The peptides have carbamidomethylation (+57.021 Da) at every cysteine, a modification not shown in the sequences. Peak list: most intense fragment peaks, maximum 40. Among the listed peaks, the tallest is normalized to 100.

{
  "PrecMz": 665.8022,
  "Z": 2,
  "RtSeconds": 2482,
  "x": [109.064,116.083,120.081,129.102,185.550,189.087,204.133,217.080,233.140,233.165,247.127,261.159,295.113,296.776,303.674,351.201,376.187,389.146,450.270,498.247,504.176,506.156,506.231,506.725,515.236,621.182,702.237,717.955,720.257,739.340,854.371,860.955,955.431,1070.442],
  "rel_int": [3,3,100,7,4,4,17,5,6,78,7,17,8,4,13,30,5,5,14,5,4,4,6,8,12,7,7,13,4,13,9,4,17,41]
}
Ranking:
* FLDTDCEVFGK 99%
Monoisotopic mass: 1329.5911 Da
Bond coverage: 7 of 10
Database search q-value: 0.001
Organism: Dictyostelium discoideum
Stretches of unproven order: F1-L2, C6-E7, G10-K11
Peak annotations:
* 120.081 = F immonium
* 129.102 = y_1-H2O
* 189.087 = int. DT-CO
* 204.133 = y_2
* 217.080 = int. DT
* 233.165 = a_2
* 261.159 = b_2
* 351.201 = y_3
* 376.187 = b_3
* 389.146 = int. CEV
* 450.270 = y_4
* 504.176 = int. DCEV
* 506.156 = int. TDCE
* 739.340 = y_6
* 854.371 = y_7
* 1070.442 = y_9

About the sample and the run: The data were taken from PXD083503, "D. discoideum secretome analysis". The sample was taken from Dictyostelium discoideum. Conditions of this sample: material: culture supernatant (secretome); treatment: starvation; time: 6 h; medium: phosphate buffer-sorbitol with 100 µM CaCl2. The protease here was trypsin. The measurements were made on Q Exactive.